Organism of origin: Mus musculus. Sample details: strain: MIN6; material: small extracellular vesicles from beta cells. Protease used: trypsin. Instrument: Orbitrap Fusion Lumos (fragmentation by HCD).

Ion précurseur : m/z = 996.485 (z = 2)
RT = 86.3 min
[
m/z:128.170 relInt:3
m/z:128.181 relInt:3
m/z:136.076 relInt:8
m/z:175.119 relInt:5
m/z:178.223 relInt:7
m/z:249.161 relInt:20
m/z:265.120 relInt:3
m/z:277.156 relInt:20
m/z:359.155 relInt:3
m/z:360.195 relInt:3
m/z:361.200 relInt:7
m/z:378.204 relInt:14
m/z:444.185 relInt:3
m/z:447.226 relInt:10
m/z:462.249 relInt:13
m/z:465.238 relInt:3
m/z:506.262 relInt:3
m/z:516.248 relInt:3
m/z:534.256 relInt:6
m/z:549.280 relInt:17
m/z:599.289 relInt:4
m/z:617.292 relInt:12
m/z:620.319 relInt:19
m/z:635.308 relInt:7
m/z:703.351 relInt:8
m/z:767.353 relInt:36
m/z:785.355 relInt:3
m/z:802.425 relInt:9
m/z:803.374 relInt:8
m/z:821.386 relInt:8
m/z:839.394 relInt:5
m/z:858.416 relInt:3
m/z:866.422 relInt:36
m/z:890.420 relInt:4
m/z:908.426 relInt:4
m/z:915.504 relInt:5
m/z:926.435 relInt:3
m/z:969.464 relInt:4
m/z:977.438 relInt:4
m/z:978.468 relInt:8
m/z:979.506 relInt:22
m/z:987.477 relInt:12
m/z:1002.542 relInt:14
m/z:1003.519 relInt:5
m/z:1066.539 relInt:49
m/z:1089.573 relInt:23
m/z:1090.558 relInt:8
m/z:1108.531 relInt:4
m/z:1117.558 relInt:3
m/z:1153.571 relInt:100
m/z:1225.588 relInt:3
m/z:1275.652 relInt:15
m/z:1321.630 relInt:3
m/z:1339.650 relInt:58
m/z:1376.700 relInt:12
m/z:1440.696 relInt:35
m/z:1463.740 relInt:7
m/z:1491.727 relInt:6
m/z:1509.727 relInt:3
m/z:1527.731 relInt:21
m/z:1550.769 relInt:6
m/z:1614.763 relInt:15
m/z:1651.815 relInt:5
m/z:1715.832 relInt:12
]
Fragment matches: 175.119 -> y_1 +R, 361.200 -> y_2 +W, 462.249 -> y_3 +T, 549.280 -> y_4 +S, 620.319 -> y_5 +A, 767.353 -> y_6 +M[Oxidation], 866.422 -> y_7 +V, 979.506 -> y_8 +L, 1066.539 -> y_9 +S, 1153.571 -> y_10 +S, 1339.650 -> y_11 +W, 1440.696 -> y_12 +T, 1527.731 -> y_13 +S, 1614.763 -> y_14 +S, 858.416 -> y_15^2 +T, 277.156 -> b_2 +LY, 378.204 -> b_3 +T, 465.238 -> b_4 +S, 839.394 -> b_7 +STW, 926.435 -> b_8 +S, 703.351 -> y_6-CH4SO, 802.425 -> y_7-CH4SO, 915.504 -> y_8-CH4SO, 1002.542 -> y_9-CH4SO, 1089.573 -> y_10-CH4SO, 1275.652 -> y_11-CH4SO, 1321.630 -> y_11-H2O, 1376.700 -> y_12-CH4SO, 1463.740 -> y_13-CH4SO, 1509.727 -> y_13-H2O, 1550.769 -> y_14-CH4SO, 1651.815 -> y_15-CH4SO, 360.195 -> b_3-H2O, 447.226 -> b_4-H2O, 534.256 -> b_5-H2O, 635.308 -> b_6-H2O, 821.386 -> b_7-H2O, 908.426 -> b_8-H2O, 1108.531 -> b_10-H2O, 249.161 -> a_2, 987.477 -> p-H2O^2, 265.120 -> YT internal, 136.076 -> immonium Y
Possible peptides: {"LYTSSTWSSLVM[Oxidation]ASTWR": "99%"}
PTMs: oxidation on M12
Molecular formula: C89H134N22O28S
Calculated monoisotopic mass: 1990.9459 Da
Intensity explained: 86%
Backbone bonds with an ion: 15 of 16
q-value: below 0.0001
Precursor neutral mass: 1990.955 Da
Residues the ladder does not order: L1-Y2